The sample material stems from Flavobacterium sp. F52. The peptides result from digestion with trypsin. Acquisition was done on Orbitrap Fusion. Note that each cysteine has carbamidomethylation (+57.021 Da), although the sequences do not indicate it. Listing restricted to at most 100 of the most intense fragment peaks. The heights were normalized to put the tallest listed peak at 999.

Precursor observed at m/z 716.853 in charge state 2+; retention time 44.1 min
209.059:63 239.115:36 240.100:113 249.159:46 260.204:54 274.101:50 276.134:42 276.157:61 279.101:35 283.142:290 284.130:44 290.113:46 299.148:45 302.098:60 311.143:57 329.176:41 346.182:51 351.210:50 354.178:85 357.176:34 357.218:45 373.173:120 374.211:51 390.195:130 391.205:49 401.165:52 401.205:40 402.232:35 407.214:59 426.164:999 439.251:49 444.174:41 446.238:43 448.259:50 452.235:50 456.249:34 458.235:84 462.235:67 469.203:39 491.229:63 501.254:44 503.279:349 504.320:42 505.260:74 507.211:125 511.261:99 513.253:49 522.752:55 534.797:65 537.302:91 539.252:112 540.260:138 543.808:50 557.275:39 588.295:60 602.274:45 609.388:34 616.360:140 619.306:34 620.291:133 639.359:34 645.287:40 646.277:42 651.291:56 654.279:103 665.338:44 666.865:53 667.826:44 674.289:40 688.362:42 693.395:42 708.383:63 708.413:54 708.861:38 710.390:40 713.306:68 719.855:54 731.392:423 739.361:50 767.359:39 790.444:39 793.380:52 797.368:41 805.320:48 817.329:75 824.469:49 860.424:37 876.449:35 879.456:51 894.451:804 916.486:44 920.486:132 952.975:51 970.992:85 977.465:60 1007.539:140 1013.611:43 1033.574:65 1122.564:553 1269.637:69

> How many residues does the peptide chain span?
Residues: 11.

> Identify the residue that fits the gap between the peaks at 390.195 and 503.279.
Gap of 113.084 observed, consistent with residue mass 113.084 for leucine or isoleucine (L/I).

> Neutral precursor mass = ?
It is 1431.691 Da, since (m/z − 1.00728) × 2 gives that value.

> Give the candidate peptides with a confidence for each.
YFDIYDLLNEK
Reliability: near certain

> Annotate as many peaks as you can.
276.16 (y2+), 283.14 (a2+), 311.14 (b2+), 357.18 (internal LNE), 373.17 (y3-NH3+), 390.20 (y3+), 426.16 (b3+), 503.28 (y4+), 505.26 (internal IYDL), 539.25 (b4+), 616.36 (y5+), 731.39 (y6+), 817.33 (b6+), 876.45 (y7-H2O+), 894.45 (y7+), 1007.54 (y8+), 1122.56 (y9+), 1269.64 (y10+)

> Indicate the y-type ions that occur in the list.
y2, y3, y4, y5, y6, y7, y8, y9 and y10.

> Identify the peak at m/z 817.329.
The ion observed at m/z 817.329 is b6+. It represents the first 6 residues (YFDIYD), charge 1+.

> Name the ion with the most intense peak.
The peak at m/z 426.164 belongs to b3+, i.e. the first 3 residues (YFD), charge 1+.